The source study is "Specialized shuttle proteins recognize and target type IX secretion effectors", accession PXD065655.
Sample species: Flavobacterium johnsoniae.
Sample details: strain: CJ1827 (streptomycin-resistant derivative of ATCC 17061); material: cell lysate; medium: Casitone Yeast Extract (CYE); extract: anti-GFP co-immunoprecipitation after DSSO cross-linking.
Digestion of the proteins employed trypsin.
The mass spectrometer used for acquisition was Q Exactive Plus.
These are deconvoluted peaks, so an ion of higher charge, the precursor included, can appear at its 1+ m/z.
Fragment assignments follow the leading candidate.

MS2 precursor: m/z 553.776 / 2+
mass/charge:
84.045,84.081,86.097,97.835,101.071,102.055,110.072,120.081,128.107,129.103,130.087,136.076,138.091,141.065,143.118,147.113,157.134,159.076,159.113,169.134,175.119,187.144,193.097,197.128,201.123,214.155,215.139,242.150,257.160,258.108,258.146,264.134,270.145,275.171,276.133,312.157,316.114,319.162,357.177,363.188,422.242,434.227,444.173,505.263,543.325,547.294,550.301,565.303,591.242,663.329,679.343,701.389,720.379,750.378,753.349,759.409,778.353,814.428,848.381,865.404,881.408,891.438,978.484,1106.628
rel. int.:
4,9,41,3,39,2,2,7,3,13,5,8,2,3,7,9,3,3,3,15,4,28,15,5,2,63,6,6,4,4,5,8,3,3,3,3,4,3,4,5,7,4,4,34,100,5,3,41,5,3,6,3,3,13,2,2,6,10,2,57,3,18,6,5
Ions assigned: 147.113 -> y(1) | 275.171 -> y(2) | 422.242 -> y(3) | 550.301 -> y(4) | 679.343 -> y(5) | 750.378 -> y(6) | 865.404 -> y(7) | 978.484 -> y(8) | 242.150 -> b(2) | 357.177 -> b(3) | 129.103 -> y(1)-H2O | 130.087 -> y(1)-NH3 | 257.160 -> y(2)-H2O | 258.146 -> y(2)-NH3 | 848.381 -> y(7)-NH3 | 101.071 -> a(1) | 214.155 -> a(2) | 316.114 -> internal DAE | 444.173 -> internal DAEQ | 84.045 -> immonium E-H2O | 84.081 -> immonium K-NH3 | 86.097 -> immonium L/I | 102.055 -> immonium E | 120.081 -> immonium F
Peptide matches:
#1 (cam)-AIDAEQFQK: very likely, 85%
Modifications: carbamidomethylation on the N-terminus
Elemental formula: C48H75N13O17
Observed mass: 1105.537 Da